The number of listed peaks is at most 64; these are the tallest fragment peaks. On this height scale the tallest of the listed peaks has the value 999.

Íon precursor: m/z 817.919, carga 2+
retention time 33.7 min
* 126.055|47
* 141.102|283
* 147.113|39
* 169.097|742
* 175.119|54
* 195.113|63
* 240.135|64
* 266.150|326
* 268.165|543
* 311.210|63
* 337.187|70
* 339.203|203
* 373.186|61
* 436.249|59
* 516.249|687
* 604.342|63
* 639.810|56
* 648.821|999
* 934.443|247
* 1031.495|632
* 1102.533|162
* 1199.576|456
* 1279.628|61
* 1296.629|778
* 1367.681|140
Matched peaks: y1 +R (175.119), y8 (934.443), y9 +P (1031.495), y9 2+ (516.249), y10 +A (1102.533), y11 +P (1199.576), y12 +P (1296.629), y12 2+ (648.821), y13 +A (1367.681), b2 +PA (169.097), b3 +V (268.165), b4 +A (339.203), b5 +P (436.249), b7 +PA (604.342), y12-NH3 (1279.628), y12-H2O 2+ (639.810), a2 (141.102), a4 (311.210), internal PP (195.113), internal APP (266.150), internal APPA (337.187)
Peptide call: PAVAPPAPPSSSQLC(+57.02)R (very high)
PTMs: carbamidomethylation on C15 | Molecular formula: C70H115N21O22S | Theoretical neutral mass: 1633.8246 Da | Intensity explained: 97% | Species: Homo sapiens

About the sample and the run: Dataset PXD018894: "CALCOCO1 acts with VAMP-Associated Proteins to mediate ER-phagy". organism=Homo sapiens. GFP immunoprecipitation (µMACS), SDS-PAGE, in-gel reduction, alkylation and trypsin digestion, C18 tip cleanup; EASY-nLC1000 with 50 cm C18 EASY-Spray column, 50 min gradient; Q Exactive, data-dependent Top10. The sample: strain: Flp-In T-REx HEK293; material: cell lysate; genotype: stable expression of EGFP-CALCOCO1; treatment: bait: EGFP-CALCOCO1; extract: GFP immunoprecipitate. The protease here was trypsin. Acquisition: HCD on Q Exactive.